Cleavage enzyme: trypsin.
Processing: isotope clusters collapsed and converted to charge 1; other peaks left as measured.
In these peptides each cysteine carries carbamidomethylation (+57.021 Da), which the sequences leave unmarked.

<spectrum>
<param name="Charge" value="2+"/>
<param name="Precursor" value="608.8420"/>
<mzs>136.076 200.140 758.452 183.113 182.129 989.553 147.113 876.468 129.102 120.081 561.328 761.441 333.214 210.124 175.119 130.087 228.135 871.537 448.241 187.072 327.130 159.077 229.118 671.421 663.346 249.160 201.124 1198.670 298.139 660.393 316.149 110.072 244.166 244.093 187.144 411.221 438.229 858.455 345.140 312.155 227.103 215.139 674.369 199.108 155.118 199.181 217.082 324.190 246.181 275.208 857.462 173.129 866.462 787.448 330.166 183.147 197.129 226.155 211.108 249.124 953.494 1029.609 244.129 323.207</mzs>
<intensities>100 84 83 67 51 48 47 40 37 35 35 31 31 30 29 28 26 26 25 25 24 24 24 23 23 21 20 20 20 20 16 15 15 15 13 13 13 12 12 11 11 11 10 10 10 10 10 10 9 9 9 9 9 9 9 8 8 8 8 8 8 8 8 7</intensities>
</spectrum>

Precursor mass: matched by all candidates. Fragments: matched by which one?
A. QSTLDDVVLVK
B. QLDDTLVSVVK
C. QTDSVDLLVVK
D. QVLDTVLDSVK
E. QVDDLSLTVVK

Option: D; peptide: QVLDTVLDSVK. Counting the matched b and y ions gives 3 for A, 2 for B, 3 for C, 10 for D and 4 for E.

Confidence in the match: very strong
Fragment annotation:
* 147.113 = y(1)
* 246.181 = y(2)
* 333.214 = y(3)
* 448.241 = y(4)
* 561.328 = y(5)
* 660.393 = y(6)
* 761.441 = y(7)
* 876.468 = y(8)
* 989.553 = y(9)
* 228.135 = b(2)
* 129.102 = y(1)-H2O
* 130.087 = y(1)-NH3
* 858.455 = y(8)-H2O
* 210.124 = b(2)-H2O
* 211.108 = b(2)-NH3
* 323.207 = b(3)-H2O
* 324.190 = b(3)-NH3
* 866.462 = b(8)-H2O
* 953.494 = b(9)-H2O
* 200.140 = a(2)
* 298.139 = internal DTV-H2O
* 312.155 = internal LDT-H2O
* 316.149 = internal DTV
* 330.166 = internal LDT